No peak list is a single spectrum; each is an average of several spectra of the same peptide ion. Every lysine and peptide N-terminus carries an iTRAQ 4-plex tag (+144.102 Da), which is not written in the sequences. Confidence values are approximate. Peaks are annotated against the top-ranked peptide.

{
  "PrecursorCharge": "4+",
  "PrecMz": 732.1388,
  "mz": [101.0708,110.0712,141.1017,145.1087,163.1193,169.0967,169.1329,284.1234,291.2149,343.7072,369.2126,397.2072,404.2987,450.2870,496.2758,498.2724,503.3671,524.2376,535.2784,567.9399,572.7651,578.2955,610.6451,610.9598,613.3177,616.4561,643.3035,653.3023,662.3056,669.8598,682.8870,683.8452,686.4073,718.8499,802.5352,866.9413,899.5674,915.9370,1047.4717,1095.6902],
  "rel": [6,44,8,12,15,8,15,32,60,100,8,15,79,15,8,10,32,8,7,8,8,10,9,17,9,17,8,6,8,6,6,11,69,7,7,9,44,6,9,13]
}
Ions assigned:
mz,ion
343.7072,b4-H3PO4++
404.2987,y2
686.4073,b4-H3PO4
291.2149,y1
899.5674,y7
110.0712,imm(H)
284.1234,int PAD
503.3671,y3
610.9598,b13+++
616.4561,y4
397.2072,int PADL
450.2870,y7++
1095.6902,y9
145.1087,cleaved tag
498.2724,b7-H3PO4++
613.3177,b9-H3PO4++
866.9413,b13-H3PO4++
141.1017,int PA-CO
643.3035,b14+++
496.2758,int PADLV
169.0967,int PA
662.3056,b9++
567.9399,b12+++
718.8499,b10++
915.9370,b13++
101.0708,imm(Q)
669.8598,b10-H3PO4++
653.3023,b9-H2O++
Rank 1: GEKT(ph)PPDTELHQEPVPADLVLK
Reliability: 0.99
Theoretical neutral mass: 2924.5262 Da; From protein: FYVE and coiled-coil domain-containing protein 1 (Fyco1, Q8VDC1); Taxon: Mus musculus; Order not shown by the fragments: G1-E9, H11-Q12, P16-D18

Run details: Species of origin: Mus musculus. Fragmented using HCD.